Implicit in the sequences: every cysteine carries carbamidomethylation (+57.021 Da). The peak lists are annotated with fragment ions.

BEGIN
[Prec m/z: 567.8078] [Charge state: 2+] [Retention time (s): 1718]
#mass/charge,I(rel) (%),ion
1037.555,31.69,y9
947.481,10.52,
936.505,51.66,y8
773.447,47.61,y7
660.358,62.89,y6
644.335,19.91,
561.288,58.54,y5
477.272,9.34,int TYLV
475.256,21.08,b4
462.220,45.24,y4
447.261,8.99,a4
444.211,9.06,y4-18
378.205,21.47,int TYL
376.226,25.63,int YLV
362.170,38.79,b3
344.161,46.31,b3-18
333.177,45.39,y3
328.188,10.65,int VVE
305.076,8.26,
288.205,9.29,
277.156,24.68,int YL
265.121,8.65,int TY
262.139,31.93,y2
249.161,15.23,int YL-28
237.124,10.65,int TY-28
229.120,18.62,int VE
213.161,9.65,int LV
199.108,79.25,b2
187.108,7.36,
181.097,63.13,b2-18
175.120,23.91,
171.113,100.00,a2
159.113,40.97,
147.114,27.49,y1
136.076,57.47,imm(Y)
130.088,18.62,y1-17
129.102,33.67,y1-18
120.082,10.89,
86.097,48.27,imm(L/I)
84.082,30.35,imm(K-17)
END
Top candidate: PTYLVVEADK, 0.99
Modified residues: none
Chemical formula: C52H83N11O17
Matched intensity: 89%
Backbone bonds with an ion: 9 of 9
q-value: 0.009
Measured neutral mass: 1133.601 Da
Specificity: one end was not made by the enzyme
Order taken from the database: none

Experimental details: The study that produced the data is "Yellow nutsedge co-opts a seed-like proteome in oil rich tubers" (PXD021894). The study asks whether oil-rich, desiccation-tolerant tubers of yellow nutsedge accumulate a seed-like proteome. Proteomes of four stages of tuber development, in five replicates, were compared with roots and leaves. A lipid-droplet enriched fraction was also analysed. Recorded for this sample: organism: Cyperus esculentus var. sativus. Digestion: trypsin. Mass spectrometer: Q Exactive HF. Fragmentation method: HCD.